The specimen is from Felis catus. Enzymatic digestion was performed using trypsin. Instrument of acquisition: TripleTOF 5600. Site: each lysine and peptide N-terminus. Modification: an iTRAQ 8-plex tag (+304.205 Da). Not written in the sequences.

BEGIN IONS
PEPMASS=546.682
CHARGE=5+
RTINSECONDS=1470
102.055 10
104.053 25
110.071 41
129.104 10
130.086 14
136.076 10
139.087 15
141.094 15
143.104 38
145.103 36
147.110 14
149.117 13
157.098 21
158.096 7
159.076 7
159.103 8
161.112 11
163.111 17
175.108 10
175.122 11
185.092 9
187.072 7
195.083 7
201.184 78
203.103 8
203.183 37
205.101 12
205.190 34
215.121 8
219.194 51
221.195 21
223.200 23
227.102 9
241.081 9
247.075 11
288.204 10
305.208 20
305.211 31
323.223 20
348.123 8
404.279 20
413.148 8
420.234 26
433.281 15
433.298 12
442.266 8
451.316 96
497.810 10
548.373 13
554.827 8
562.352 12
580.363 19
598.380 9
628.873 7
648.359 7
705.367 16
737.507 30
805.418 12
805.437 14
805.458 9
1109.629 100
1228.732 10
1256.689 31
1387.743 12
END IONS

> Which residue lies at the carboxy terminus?
Lysine (K).

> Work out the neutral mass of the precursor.
First m/z − 1.00728, then × 5: 2728.374 Da.

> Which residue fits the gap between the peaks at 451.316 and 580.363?
That is a gap of 129.047, so it matches glutamate (E) (residue mass 129.043).

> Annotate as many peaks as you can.
Imm-E 102.06 | Imm-M 104.05 | cleaved tag 305.21 | int. TMD 348.12 | b2++ 433.28 | y1 451.32 | b3++ 497.81 | y2-H2O 562.35 | y2 580.36 | b1 737.51 | y4-H2O 805.44 | b4 1109.63 | b5 1256.69 | b6 1387.74

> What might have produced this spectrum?
KQEDFMTTMDANEEK
Estimated probability: 99%